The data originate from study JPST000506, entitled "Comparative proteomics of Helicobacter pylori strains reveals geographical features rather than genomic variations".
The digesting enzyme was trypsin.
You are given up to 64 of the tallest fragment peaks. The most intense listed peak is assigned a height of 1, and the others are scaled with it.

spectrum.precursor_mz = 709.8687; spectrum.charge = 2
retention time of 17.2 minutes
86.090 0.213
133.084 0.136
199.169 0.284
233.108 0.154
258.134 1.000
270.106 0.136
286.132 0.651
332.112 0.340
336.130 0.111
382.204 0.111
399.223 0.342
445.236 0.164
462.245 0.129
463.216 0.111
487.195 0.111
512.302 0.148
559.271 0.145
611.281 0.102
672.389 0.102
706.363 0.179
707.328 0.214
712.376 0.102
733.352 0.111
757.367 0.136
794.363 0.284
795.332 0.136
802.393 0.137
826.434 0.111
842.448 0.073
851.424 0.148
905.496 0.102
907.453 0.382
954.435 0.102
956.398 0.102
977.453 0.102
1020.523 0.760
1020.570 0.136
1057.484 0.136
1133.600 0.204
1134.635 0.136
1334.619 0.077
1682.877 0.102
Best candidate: [+57.0215]-DLIIISMLNSDK - 0.60; or D[+57.0215]LIIISMLNSDK - 0.10
Measured neutral mass: 1417.723 Da
Assigned peaks (top candidate):
463.216	y4
707.328	y6
794.363	y7
907.453	y8
1020.523	y9
1133.600	y10
286.132	b2
399.223	b3
512.302	b4
559.271	y5-17
445.236	y8-18^2
258.134	a2